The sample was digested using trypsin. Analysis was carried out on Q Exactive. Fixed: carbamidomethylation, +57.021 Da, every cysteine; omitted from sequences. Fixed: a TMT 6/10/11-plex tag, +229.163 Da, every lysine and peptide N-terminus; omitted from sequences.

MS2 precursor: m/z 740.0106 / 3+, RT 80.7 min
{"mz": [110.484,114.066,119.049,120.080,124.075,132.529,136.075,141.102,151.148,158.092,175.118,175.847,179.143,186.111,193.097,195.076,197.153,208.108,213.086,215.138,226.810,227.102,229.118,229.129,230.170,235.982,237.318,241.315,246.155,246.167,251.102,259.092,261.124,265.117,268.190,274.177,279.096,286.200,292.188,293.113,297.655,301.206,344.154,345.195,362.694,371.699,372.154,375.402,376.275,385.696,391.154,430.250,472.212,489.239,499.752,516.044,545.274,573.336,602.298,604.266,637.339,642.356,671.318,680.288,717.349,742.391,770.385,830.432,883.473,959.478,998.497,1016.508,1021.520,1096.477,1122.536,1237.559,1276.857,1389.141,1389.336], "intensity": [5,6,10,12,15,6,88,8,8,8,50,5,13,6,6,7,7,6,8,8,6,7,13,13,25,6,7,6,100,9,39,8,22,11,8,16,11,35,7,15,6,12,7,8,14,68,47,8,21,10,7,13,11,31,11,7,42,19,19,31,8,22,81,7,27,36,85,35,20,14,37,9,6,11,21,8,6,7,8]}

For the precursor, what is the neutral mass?
Result 2217.010 Da; calc: (m/z − 1.00728) × 3.

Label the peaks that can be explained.
246.155 y2 | 136.075 Imm-Y | 770.385 b6-H3PO4 | 671.318 b5-H3PO4 | 175.118 y1 | 545.274 b3 | 251.102 DY-CO internal | 998.497 b8-H3PO4 | 830.432 y7 | 489.239 y4 | 604.266 y5 | 717.349 y6 | 230.170 tag ion | 1122.536 y9 | 883.473 b7-H3PO4 | 602.298 b4 | 293.113 YE internal | 959.478 y8 | 430.250 b2 | 229.129 y2-NH3 | 229.118 ID internal | 301.206 b1 | 279.096 DY internal | 1096.477 b8 | 472.212 y4-NH3 | 265.117 YE-CO internal | 158.092 y1-NH3 | 1237.559 y10 | 344.154 y3-NH3

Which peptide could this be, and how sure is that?
AEDGS[+79.9663]VIDYELIDQDAR
Assignment confidence: confident